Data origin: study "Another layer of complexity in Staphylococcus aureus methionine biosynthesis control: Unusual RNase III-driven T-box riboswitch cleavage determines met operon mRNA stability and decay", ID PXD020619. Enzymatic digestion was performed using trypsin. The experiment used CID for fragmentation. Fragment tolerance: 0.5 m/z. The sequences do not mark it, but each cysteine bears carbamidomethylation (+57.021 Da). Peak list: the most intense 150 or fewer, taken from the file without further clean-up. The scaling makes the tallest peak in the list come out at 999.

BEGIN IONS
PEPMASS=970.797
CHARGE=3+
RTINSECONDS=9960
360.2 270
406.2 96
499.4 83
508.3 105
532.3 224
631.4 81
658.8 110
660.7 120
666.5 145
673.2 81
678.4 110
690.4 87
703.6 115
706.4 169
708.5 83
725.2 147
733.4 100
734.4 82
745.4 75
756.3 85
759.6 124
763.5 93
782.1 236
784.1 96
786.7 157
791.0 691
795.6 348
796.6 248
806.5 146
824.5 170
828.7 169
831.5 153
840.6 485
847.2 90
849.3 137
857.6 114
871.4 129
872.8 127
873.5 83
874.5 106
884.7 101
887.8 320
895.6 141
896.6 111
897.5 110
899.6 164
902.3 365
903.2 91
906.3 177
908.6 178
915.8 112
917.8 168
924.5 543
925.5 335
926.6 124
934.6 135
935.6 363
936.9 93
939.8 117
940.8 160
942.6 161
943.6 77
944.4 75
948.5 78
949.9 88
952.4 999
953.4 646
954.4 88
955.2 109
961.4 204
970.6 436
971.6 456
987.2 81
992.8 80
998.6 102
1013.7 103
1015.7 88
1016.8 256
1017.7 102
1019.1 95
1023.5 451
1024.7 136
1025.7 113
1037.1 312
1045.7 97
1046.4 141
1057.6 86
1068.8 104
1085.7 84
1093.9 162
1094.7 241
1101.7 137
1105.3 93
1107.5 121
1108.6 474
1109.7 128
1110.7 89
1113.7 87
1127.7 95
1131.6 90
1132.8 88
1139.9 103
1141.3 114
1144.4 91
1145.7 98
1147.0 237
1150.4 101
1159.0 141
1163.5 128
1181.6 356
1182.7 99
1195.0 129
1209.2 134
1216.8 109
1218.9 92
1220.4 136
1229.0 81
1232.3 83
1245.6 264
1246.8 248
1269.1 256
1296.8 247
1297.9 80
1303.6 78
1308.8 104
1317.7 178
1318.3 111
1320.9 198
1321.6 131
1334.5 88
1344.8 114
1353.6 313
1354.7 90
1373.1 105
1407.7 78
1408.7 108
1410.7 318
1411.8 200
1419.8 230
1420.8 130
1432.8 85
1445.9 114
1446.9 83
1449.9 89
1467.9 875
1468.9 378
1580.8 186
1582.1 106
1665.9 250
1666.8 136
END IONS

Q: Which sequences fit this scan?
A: {"GFGFIER[+10.0083]EDGSDVFVHFSAIAEDGYK[+8.0142]": "99%"}

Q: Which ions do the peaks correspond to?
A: 1108.6 y10+, 902.3 b16++, 1353.6 y24++, 1245.6 y11+, 1665.9 b15+, 1246.8 y11+ 13C, 1419.8 b13+, 961.4 y9+, 1666.8 b15+ 13C, 1420.8 b13+ 13C, 1109.7 y10+ 13C, 1344.8 y12+, 874.5 y8+, 784.1 b14++, 1019.1 b18++, 690.4 y6+, 1303.6 b12-NH3+

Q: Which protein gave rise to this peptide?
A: Cold shock protein CspA (cspC, A0A0H3K7M2), residues 14 to 39.

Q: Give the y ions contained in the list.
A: y6, y8, y9, y10, y11, y12 and y24.

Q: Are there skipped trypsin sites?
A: No site was missed.